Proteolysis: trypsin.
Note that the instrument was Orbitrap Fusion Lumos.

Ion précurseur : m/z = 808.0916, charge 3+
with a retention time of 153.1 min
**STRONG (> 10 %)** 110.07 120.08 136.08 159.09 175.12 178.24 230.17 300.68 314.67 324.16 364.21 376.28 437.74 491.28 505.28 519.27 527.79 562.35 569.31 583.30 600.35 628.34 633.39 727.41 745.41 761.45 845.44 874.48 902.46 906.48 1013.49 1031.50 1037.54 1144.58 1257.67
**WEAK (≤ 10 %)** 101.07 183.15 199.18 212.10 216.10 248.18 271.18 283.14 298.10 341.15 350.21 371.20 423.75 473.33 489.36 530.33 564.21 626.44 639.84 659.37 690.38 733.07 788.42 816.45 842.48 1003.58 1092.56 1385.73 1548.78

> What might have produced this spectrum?
  [TMT6plex]-NFHVFYQLLEGGEEELLR (99%)

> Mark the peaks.
175.12 → y1
530.33 → y4
659.37 → y5
845.44 → y7
902.46 → y8
1031.50 → y9
1144.58 → y10
1257.67 → y11
1385.73 → y12
1548.78 → y13
491.28 → b2
628.34 → b3
314.67 → b3++
727.41 → b4
364.21 → b4++
874.48 → b5
437.74 → b5++
1037.54 → b6
519.27 → b6++
583.30 → b7++
639.84 → b8++
271.18 → y2-NH3
1013.49 → y9-H2O
600.35 → a3
101.07 → immonium Q
110.07 → immonium H
120.08 → immonium F
136.08 → immonium Y
230.17 → cleaved tag